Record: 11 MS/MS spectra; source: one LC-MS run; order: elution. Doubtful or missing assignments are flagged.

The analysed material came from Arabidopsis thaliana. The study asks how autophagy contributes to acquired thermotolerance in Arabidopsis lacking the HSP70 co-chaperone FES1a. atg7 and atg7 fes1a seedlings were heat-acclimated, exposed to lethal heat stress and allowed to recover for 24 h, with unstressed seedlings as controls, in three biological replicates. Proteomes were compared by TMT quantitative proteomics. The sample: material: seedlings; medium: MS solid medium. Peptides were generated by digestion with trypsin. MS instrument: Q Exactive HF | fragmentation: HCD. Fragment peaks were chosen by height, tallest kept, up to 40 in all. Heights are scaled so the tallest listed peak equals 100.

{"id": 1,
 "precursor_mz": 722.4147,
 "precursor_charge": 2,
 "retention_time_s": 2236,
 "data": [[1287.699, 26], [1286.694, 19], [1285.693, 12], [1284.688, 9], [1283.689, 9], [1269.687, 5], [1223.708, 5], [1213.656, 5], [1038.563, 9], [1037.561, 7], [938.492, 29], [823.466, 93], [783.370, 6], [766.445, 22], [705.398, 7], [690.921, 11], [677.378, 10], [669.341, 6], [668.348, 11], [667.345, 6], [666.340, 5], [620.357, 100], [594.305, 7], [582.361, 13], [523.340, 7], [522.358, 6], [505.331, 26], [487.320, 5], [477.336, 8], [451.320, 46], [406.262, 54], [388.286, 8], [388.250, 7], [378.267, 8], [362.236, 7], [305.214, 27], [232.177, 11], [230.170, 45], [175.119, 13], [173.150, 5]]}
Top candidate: [+304.2071]-TVDGPSMK[+304.2071] as its M+1 isotope
P(correct): 0.99
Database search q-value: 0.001
Identified fragments: 305.21 = intact tag, 378.27 = a1, 406.26 = b1, 451.32 = y1, 477.34 = a2, 487.32 = b2-H2O, 505.33 = b2, 582.36 = y2, 620.36 = b3, 677.38 = b4, 766.45 = y4, 823.47 = y5, 938.49 = y6, 1037.56 = y7, 1038.56 = y7 M+1

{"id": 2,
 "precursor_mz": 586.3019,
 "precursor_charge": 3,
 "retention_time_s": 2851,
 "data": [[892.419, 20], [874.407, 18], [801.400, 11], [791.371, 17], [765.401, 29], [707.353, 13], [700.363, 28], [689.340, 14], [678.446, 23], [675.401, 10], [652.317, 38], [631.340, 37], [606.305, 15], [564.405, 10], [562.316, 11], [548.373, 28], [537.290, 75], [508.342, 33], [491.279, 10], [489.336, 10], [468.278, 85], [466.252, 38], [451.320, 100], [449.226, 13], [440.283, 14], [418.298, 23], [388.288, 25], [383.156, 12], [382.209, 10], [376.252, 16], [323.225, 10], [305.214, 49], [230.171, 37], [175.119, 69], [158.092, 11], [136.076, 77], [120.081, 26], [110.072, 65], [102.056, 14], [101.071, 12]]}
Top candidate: [+304.2071]-YYC[+57.0215]TVIDAPGHR as its M+1 isotope
P(correct): 0.99
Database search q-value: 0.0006
Identified fragments: 110.07 = imm H, 136.08 = imm Y, 158.09 = y1-NH3, 175.12 = y1, 305.21 = intact tag, 440.28 = a1, 449.23 = y4-NH3, 466.25 = y4, 468.28 = b1, 537.29 = y5, 631.34 = b2, 652.32 = y6, 765.40 = y7, 791.37 = b3, 874.41 = b4-H2O, 892.42 = b4

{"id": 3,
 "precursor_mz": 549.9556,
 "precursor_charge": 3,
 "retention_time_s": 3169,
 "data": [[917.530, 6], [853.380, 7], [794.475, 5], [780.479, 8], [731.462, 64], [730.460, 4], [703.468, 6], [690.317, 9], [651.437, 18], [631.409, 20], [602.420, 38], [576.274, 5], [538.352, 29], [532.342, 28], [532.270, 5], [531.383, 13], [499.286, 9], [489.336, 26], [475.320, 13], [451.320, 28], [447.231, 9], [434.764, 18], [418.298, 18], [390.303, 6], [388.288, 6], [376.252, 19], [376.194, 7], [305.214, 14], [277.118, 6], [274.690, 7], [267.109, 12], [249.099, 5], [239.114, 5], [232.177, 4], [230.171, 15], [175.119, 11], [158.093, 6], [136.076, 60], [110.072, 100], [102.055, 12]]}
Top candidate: [+304.2071]-INVYYNEASGGR as its M+1 isotope
P(correct): 0.99
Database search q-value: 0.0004
Identified fragments: 102.06 = imm E, 136.08 = imm Y, 158.09 = y1-NH3, 175.12 = y1, 305.21 = intact tag, 376.19 = y4, 390.30 = a1, 418.30 = b1, 447.23 = y5, 532.34 = b2, 576.27 = y6, 631.41 = b3, 690.32 = y7, 794.48 = b4, 853.38 = y8

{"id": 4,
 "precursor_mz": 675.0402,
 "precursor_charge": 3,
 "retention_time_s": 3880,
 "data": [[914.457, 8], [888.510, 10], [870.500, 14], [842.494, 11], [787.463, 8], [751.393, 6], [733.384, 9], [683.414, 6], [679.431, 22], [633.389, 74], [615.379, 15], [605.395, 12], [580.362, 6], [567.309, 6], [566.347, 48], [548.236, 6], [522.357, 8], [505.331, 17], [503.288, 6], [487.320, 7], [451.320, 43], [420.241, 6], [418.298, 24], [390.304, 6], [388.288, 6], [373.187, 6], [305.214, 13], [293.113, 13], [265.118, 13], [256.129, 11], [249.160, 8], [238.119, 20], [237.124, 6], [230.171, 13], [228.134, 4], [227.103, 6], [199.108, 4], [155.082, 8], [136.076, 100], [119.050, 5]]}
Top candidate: [+304.2071]-LSQPGTYEYLDK[+304.2071] as its M+1 isotope
P(correct): 0.99
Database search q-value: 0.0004
Identified fragments: 136.08 = imm Y, 155.08 = PG internal, 237.12 = TY-CO internal, 238.12 = PGT-H2O internal, 256.13 = PGT internal, 265.12 = TY internal, 293.11 = YE internal, 305.21 = intact tag, 390.30 = a1, 418.30 = b1, 451.32 = y1, 487.32 = b2-H2O, 505.33 = b2, 548.24 = PGTYE internal, 566.35 = y2, 605.40 = a3, 615.38 = b3-H2O, 633.39 = b3, 679.43 = y3, 787.46 = b5, 842.49 = y4, 870.50 = b6-H2O, 888.51 = b6

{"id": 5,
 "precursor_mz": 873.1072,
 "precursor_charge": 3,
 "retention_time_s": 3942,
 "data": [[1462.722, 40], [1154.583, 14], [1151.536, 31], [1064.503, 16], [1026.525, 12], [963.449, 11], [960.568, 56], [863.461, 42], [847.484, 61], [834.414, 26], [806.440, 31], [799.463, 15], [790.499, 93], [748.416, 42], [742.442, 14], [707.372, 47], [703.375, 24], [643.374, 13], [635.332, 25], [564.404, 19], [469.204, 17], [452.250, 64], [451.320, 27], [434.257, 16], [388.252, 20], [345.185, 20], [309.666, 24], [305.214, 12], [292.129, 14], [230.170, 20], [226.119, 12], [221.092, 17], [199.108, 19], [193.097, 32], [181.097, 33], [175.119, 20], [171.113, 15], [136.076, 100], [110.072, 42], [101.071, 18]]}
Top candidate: [+304.2071]-M[+15.9949]PSAVGYQPTLSTEMGTLQER as its M+1 isotope
P(correct): 0.99
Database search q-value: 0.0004 | From protein: ATP synthase subunit beta, chloroplastic (atpB, P19366) | Location: 292-312
Identified fragments: 101.07 = imm Q, 136.08 = imm Y, 171.11 = AV internal, 175.12 = y1, 181.10 = PT-H2O internal, 193.10 = GY-CO internal, 199.11 = PT internal, 221.09 = GY internal, 226.12 = QP internal, 292.13 = YQ internal, 305.21 = intact tag, 452.25 = b1, 643.37 = b4-CH4SO, 703.38 = y6, 707.37 = b4, 742.44 = b5-CH4SO, 799.46 = b6-CH4SO, 806.44 = b5, 834.41 = y7, 863.46 = b6, 963.45 = y8, 1026.53 = b7, 1064.50 = y9, 1151.54 = y10, 1154.58 = b8, 1462.72 = y13

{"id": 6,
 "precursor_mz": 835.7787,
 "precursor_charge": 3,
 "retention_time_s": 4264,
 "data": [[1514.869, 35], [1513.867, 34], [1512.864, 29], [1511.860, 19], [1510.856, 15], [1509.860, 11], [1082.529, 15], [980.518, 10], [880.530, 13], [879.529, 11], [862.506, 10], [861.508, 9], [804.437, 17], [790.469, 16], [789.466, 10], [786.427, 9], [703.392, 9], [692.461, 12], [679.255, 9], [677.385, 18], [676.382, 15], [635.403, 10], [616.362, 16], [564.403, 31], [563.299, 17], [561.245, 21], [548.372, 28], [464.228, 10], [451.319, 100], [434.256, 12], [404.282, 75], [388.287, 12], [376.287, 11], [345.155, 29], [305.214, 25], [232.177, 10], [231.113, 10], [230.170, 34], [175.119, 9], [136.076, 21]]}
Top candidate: [+304.2071]-VPDSTYDM[+15.9949]IGGLDQQIK[+304.2071] as its M+1 isotope
P(correct): 0.98
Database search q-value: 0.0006
Identified fragments: 136.08 = imm Y, 305.21 = intact tag, 376.29 = a1, 404.28 = b1, 451.32 = y1, 564.40 = y2, 616.36 = b3, 679.26 = PDSTYD internal, 692.46 = y3, 703.39 = b4, 786.43 = b5-H2O, 804.44 = b5, 1082.53 = b7

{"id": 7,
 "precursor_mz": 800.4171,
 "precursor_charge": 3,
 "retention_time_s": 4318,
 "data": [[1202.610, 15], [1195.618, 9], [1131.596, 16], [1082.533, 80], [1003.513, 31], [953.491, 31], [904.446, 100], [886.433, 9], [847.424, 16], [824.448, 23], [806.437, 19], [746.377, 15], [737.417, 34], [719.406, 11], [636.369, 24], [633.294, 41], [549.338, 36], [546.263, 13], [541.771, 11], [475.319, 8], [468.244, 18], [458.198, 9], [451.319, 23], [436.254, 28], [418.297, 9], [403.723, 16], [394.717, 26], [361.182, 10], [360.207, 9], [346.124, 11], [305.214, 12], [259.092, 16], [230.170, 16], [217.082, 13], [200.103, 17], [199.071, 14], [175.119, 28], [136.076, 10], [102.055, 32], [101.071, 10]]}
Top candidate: [+304.2071]-MISTSEEIAQVGTISANGER as its M+2 isotope
P(correct): 0.99
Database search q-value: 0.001
Identified fragments: 101.07 = imm Q, 102.06 = imm E, 175.12 = y1, 199.07 = SE-H2O internal, 200.10 = AQ internal, 217.08 = SE internal, 259.09 = EE internal, 305.21 = intact tag, 346.12 = SEE internal, 361.18 = y3, 436.25 = b1, 458.20 = y4-NH3, 546.26 = y5, 549.34 = b2, 633.29 = y6, 636.37 = b3, 719.41 = b4-H2O, 737.42 = b4, 746.38 = y7, 806.44 = b5-H2O, 824.45 = b5, 847.42 = y8, 886.43 = y9-H2O, 904.45 = y9, 953.49 = b6, 1003.51 = y10, 1082.53 = b7, 1195.62 = b8, 1202.61 = y12

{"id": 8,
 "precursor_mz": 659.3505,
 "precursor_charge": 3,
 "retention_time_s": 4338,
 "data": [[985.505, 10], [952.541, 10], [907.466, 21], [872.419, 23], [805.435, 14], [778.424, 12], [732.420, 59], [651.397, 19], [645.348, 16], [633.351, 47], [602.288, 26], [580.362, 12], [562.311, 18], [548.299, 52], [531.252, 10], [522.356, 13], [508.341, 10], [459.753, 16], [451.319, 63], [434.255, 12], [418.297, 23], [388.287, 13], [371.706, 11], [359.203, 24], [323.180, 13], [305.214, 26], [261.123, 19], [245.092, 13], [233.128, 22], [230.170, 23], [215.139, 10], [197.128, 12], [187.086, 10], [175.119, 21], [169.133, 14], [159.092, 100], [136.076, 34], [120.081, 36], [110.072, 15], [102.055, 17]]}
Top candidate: [+304.2071]-EQAVWALGNVAGDSPR as its M+2 isotope
P(correct): 0.99
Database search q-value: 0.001
Identified fragments: 102.06 = imm E, 159.09 = imm W, 175.12 = y1, 305.21 = intact tag, 359.20 = y3, 434.26 = b1, 531.25 = y5, 562.31 = b2, 602.29 = y6, 633.35 = b3, 732.42 = b4, 872.42 = y9, 985.51 = y10

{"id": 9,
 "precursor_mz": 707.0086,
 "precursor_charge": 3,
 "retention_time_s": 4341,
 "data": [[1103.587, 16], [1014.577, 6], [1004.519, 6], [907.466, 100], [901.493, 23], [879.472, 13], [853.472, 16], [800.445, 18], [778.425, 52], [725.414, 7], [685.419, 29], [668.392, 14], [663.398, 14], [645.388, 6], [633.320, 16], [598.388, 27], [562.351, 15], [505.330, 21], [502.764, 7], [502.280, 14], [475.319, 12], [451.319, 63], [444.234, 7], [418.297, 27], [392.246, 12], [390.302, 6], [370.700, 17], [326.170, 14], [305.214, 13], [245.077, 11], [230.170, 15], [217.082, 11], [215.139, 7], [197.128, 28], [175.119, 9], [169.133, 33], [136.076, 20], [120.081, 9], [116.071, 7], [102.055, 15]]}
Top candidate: [+304.2071]-SIYGQLC[+57.0215]QDDMPMVR as its M+2 isotope
P(correct): 0.80
Close rivals: [+304.2071]-SIYGQLC[+57.0215]Q[+0.9840]DDMPMVR as its M+1 isotope - 0.15
The 1 Da shift has two readings: isotope or deamidation.
Identified fragments for the leading candidate: 136.08 = imm Y, 175.12 = y1, 305.21 = intact tag, 392.25 = b1, 502.28 = y4, 505.33 = b2, 633.32 = y5, 668.39 = b3, 725.41 = b4, 853.47 = b5

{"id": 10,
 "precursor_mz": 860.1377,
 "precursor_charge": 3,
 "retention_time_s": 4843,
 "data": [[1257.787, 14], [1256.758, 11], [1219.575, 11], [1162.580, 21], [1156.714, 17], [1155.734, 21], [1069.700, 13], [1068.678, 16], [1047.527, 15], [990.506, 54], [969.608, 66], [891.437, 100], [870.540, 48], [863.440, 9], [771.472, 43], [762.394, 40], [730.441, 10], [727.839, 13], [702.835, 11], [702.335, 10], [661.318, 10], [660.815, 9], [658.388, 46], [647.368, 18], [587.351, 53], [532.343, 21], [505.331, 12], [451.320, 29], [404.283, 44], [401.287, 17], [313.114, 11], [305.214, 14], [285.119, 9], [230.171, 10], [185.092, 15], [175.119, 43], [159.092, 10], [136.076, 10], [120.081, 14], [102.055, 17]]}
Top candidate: [+304.2071]-VQDDEVGDGTTSVVVLAGELLR as its M+2 isotope
P(correct): 0.99
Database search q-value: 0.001 | From protein: T-complex protein 1 subunit beta (CCT2, Q940P8) | Location: 85-106
Identified fragments: 102.06 = imm E, 175.12 = y1, 305.21 = intact tag, 401.29 = y3, 404.28 = b1, 532.34 = b2, 587.35 = y5, 647.37 = b3, 658.39 = y6, 762.39 = b4, 771.47 = y7, 863.44 = a5, 870.54 = y8, 891.44 = b5, 969.61 = y9, 990.51 = b6, 1047.53 = b7, 1068.68 = y10, 1219.58 = b9, 1256.76 = y12

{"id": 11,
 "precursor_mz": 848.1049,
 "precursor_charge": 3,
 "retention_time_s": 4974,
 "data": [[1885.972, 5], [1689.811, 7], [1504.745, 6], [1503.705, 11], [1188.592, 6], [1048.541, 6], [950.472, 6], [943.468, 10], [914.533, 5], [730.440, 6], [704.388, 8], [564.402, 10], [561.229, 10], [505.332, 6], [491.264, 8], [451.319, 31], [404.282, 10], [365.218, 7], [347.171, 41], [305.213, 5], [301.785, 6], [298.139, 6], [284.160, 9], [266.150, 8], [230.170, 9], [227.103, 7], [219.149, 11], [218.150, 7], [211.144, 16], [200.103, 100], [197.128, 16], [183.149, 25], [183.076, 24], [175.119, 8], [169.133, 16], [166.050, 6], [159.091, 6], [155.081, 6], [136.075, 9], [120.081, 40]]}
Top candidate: [+304.2071]-VC[+57.0215]TDSTFLITATVDEAAPGLR as its M+1 isotope
P(correct): 0.40
Close rivals: [+304.2071]-VTPRDANYTGPESRFC[+57.0215]VLR - 0.20; something unlisted - 0.40
More than one peptide fits the precursor and some of the fragments.
Identified fragments for the leading candidate: 120.08 = imm F, 175.12 = y1, 305.21 = intact tag, 404.28 = b1, 950.47 = b6-H2O